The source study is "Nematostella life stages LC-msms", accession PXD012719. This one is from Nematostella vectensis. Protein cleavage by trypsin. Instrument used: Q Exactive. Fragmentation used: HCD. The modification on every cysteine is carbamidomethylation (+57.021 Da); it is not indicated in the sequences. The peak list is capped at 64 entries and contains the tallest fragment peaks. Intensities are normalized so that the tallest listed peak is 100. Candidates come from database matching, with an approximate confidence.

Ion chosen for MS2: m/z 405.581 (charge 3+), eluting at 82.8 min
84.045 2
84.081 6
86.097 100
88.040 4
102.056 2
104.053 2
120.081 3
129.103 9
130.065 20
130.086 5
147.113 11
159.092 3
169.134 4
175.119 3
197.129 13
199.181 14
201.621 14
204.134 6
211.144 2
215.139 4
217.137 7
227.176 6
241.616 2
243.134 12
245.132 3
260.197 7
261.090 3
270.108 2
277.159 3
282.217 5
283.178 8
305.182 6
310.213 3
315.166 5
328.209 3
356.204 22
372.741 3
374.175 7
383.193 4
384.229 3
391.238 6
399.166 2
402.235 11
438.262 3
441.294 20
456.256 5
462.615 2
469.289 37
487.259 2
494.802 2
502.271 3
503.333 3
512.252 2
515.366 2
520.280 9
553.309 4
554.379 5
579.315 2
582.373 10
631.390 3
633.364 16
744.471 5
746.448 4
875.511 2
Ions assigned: y1 +K = 147.113 | y2 +I = 260.197 | y3 +M = 391.238 | y4 +E = 520.280 | y5 +L = 633.364 | y6 +I = 746.448 | b4 = 356.204 | b5 +I = 469.289 | b6 +I = 582.373 | y1-H2O = 129.103 | y1-NH3 = 130.086 | y4-H2O = 502.271 | b6-NH3²⁺ = 283.178 | a4 = 328.209 | a5 = 441.294 | a6 = 554.379 | internal-LE-CO = 215.139 | internal-MI-CO = 217.137 | internal-LE = 243.134 | internal-MI = 245.132 | internal-EM = 261.090 | internal-LEM = 374.175 | internal-ILEM = 487.259 | immonium E-H2O = 84.045 | immonium K-NH3 = 84.081 | immonium L/I = 86.097 | immonium E = 102.056 | immonium M = 104.053
Assignment: RAAGIILEMIK (confident)
Modifications: none; Bonds covered: 7 of 10; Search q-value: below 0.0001; Neutral mass: 1213.721 Da; Stretches of unproven order: R1-G4
Likely co-fragmented peptide: LLLMLQSIKR (3+), giving y1 = 175.119 | b2 = 227.176 | y4 = 503.333 | y5 = 631.390 | y6 = 744.471 | y7 = 875.511